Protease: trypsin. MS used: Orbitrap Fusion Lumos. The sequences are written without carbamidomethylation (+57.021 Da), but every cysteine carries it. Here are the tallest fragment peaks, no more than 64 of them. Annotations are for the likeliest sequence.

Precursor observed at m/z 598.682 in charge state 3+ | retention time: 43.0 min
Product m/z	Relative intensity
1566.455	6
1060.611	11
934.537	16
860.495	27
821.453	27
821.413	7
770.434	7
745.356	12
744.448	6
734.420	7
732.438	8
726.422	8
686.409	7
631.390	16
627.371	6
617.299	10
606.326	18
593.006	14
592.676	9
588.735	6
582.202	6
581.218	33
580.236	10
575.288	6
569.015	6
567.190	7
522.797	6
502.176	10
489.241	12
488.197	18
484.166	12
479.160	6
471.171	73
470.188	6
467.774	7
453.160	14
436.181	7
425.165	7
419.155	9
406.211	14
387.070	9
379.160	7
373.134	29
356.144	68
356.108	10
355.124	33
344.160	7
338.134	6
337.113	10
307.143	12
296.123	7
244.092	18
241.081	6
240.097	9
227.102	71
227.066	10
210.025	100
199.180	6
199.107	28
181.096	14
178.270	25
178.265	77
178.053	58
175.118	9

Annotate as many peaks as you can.
y2 307.143
y3 406.211
y5 606.326
y6 734.420
y7 821.453
y8 934.537
y8 2+ 467.774
b5 631.390
b6 732.438
b7 860.495
b9 1060.611
b13 2+ 744.448
y9-H2O 2+ 522.797
prec-H2O 3+ 592.676
prec-NH3 3+ 593.006

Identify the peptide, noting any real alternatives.
VRVIYTQLSKTVVCK
Reliability: high

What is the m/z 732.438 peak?
m/z: 732.438 | Ion: b6 | Description: the first 6 residues (VRVIYT), charge 1+